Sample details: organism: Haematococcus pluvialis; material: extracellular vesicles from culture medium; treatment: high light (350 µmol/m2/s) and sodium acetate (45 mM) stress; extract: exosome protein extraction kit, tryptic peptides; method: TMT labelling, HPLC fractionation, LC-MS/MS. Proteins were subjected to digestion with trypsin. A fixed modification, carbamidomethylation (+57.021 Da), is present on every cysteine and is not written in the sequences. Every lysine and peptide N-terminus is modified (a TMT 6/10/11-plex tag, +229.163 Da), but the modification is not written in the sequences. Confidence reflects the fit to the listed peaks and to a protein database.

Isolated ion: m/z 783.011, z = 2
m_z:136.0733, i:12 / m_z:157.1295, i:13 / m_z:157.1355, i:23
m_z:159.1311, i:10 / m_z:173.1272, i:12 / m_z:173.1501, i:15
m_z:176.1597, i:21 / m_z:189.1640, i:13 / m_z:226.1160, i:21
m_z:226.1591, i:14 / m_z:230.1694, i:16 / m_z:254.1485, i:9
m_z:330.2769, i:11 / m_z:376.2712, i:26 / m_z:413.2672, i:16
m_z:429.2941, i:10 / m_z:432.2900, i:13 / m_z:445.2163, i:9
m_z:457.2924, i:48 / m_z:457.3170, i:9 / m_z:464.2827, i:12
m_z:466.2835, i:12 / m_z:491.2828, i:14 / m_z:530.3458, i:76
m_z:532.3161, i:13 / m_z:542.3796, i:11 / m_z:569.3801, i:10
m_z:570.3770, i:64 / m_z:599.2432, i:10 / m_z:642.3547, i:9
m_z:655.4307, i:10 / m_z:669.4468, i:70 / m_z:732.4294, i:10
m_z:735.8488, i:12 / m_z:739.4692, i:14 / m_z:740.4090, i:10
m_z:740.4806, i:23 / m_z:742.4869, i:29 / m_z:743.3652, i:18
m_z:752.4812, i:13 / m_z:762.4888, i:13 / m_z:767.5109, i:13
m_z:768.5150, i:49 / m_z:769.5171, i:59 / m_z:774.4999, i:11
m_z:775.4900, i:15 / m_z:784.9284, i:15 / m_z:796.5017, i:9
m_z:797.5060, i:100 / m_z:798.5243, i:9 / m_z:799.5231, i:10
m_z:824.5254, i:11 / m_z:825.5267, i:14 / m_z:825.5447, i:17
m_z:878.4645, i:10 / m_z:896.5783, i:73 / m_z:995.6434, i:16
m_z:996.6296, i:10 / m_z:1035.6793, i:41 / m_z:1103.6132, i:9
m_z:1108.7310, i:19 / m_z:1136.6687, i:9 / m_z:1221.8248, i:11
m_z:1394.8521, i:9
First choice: NILVVGPLPGK - 0.99
Mods: only the fixed ones
Elemental formula: C68[13C]8H131N15[15N]2O17
Explained intensity: 52%
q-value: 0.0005
Source protein: Cytochrome f (petA, A0A0S2IDG2)
Observed mass: 1564.007 Da
Residues the ladder does not order: P7-L8, P9-G10
Peak labels: 376.27 y1, 530.35 y3, 740.48 y5, 797.51 y6, 896.58 y7, 995.64 y8, 1108.73 y9, 1221.82 y10, 457.29 b2, 570.38 b3, 669.45 b4, 768.52 b5, 825.54 b6, 1035.68 b8, 429.29 a2, 542.38 a3, 774.50 p-NH3^2+, 254.15 int. VGP, 230.17 tag ion